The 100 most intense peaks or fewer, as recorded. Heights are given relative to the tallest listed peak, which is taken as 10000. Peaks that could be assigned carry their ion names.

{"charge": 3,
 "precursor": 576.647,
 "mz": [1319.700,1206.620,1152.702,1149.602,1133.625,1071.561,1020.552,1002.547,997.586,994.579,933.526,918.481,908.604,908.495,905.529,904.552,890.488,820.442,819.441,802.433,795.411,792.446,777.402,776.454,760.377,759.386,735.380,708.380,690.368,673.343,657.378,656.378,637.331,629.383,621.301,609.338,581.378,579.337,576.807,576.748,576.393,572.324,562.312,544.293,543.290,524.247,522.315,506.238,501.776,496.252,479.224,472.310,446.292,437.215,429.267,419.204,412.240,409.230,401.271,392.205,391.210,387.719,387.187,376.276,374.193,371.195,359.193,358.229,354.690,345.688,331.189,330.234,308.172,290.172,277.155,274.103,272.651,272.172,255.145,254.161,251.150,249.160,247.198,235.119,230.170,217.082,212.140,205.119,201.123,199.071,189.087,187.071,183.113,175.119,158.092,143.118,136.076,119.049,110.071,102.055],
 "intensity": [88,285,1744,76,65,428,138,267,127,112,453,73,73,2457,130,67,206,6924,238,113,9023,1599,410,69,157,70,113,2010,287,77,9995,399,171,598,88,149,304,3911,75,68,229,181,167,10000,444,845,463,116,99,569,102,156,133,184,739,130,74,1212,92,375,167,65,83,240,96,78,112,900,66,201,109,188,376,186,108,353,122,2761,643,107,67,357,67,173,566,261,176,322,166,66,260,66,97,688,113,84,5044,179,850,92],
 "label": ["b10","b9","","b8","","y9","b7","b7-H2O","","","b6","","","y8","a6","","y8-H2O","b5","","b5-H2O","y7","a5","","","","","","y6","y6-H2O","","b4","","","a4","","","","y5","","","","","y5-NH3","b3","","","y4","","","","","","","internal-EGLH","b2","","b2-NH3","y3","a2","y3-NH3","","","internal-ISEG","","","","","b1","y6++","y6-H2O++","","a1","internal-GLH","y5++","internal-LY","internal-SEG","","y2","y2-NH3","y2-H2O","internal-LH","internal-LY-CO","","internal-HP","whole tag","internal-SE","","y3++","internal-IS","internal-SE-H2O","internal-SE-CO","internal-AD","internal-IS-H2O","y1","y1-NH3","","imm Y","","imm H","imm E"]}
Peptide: [TMT6plex]-QADLYISEGLHPR
Confidence: almost certain, 99%
Modifications: a TMT 6/10/11-plex tag on the N-terminus | Elemental formula: C74[13C]4H123N20[15N]O23 | Share of listed intensity explained: 88% | Bond coverage: 12 of 12 | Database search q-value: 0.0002 | Neutral mass: 1726.919 Da | Order taken from the database: none

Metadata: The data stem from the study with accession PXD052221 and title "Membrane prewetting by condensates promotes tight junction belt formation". Organism(s): Canis lupus familiaris. Sample conditions: strain: MDCK-II. Digested with trypsin. Acquisition was done on Orbitrap Fusion Lumos.